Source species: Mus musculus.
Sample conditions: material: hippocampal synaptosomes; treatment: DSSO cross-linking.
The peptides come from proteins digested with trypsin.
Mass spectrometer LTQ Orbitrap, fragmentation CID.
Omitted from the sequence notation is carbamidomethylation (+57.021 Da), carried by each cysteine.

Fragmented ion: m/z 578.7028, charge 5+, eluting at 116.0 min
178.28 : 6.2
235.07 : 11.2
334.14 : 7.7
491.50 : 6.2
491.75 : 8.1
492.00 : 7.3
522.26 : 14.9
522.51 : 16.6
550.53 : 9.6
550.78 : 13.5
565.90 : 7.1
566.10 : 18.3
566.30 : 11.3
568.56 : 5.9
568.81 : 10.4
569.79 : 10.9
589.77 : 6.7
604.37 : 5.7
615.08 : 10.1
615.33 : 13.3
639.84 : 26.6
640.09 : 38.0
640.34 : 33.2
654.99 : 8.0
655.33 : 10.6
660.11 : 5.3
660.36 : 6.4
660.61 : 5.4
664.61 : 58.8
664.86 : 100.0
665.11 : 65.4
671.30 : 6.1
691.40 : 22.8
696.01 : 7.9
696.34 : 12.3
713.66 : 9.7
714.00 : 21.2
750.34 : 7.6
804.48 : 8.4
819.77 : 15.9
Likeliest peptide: SM(+15.99)VVADSVSHITQHLQHQALSSISVAK - weak, 60% / other - weak, 40%
What each peak is: b2 = 235.07 | b3 = 334.14 | p-64(5+) = 565.90 | p-64(5+) isotope = 566.10 | p-64(5+) 2nd isotope = 566.30 | y6 = 604.37 | y7 = 691.40 | b19(3+) = 696.01 | b19(3+) isotope = 696.34 | y8 = 804.48 | y23(3+) = 819.77